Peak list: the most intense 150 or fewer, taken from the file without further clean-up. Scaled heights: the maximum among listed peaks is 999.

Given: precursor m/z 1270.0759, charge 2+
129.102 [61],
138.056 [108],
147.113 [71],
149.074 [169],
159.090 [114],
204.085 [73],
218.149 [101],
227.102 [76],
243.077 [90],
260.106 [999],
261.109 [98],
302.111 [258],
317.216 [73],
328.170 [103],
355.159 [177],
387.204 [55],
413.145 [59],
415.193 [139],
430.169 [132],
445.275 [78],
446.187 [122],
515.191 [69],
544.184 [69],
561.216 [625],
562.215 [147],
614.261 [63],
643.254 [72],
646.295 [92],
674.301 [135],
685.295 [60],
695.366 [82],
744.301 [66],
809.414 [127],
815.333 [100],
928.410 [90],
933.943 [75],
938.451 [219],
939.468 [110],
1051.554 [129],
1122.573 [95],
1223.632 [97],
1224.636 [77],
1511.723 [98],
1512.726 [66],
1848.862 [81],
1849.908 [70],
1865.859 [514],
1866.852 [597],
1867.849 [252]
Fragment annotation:
147.113: y1
218.149: y2
317.216: y3
445.275: y4
695.366: y6
809.414: y7
938.451: y8
1051.554: y9
1122.573: y10
1223.632: y11
1511.723: y13
1865.859: y16
260.106: b2
446.187: b3
561.216: b4
674.301: b5
129.102: y1-18
1848.862: y16-17
243.077: b2-17
544.184: b4-17
227.102: int(PE)
302.111: int(WD)
355.159: int(PEQ)
430.169: int(QWD)
515.191: int(PEQC(+57.02))
643.254: int(PEQC(+57.02)Q)
744.301: int(PEQC(+57.02)QT)
159.090: imm W
261.109: b2 13C
562.215: b4 13C
1224.636: y11 13C
1512.726: y13 13C
1866.852: y16 13C
1867.849: y16 13C2
Proposed peptide: MQWDIPEQC(+57.02)QTAIENSYQVAK, firm, 99%
Mods: carbamidomethylation on C9
Calculated monoisotopic mass: 2538.1519 Da
Matched intensity: 82%
Cleavages seen: 15 of 20
From protein: Carnitine O-palmitoyltransferase 1, muscle isoform (Cpt1b, Q63704)
Residues: 518-538
Taxon: Rattus norvegicus
Observed mass: 2538.137 Da

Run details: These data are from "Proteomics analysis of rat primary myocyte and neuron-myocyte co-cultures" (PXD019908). Organism: Rattus norvegicus. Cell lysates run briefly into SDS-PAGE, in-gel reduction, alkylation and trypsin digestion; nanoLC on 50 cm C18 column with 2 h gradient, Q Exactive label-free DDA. Proteolytic enzyme: trypsin. Recorded on Q Exactive.